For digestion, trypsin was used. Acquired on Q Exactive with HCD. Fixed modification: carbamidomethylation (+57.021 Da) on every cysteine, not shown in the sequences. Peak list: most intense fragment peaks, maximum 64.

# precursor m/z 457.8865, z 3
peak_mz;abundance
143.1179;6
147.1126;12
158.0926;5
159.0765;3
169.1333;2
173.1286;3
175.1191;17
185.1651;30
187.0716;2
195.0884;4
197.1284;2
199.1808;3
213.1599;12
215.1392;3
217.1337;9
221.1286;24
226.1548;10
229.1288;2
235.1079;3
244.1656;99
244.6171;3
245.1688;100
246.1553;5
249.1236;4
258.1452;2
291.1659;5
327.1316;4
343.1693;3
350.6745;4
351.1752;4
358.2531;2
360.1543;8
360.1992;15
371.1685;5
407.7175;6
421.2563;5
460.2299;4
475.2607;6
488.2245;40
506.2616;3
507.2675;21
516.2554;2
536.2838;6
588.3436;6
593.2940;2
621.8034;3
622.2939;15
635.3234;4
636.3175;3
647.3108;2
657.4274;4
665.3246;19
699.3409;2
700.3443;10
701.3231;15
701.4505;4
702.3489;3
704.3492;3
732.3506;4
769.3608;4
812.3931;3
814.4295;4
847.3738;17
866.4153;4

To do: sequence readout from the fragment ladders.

The precursor is at m/z 457.8865, its charge is 3+, and its neutral mass is 1370.638 Da.

y series, read from the C-terminus, beginning at water plus a proton (19.018):
y1 175.1191: +156.1013 = R
y2 246.1553: +71.0362 = A
y3 360.1992: +114.0439 = N
y4 507.2675: +147.0683 = F
y5 622.2939: +115.0264 = D
y6 769.3608: +147.0669 = F
y7 866.4153: +97.0545 = P
From the final y ion to the whole peptide (MH+): 505.23 = a stretch that the mass alone does not identify

Partial sequence: [gap 505.23]PFDFNAR.

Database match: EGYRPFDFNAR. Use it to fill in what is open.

505.23 = EGYR (calculated 505.228)
Its calculated mass is 1370.637 Da, and the precursor gives 1370.638.

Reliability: 99%
Labelled peaks:
mz,ion
488.2245,b4-H2O
507.2675,y4
175.1191,y1
847.3738,b7-H2O
360.1992,y3
622.2939,y5
360.1543,internal PFD
158.0926,y1-NH3
246.1553,y2
732.3506,b6-H2O
866.4153,y7
769.3608,y6
343.1693,y3-NH3
244.6171,b4-H2O^2+
621.8034,y10^2+
159.0765,a2
593.2940,y9^2+
229.1288,y2-NH3
187.0716,b2
516.2554,internal RPFD
Apparently also in the isolation window: TFEDFVR, 2+, precursor 457.22. Ions: b2 249.1236, y3 421.2563, y4 536.2838, y5 665.3246, y6 812.3931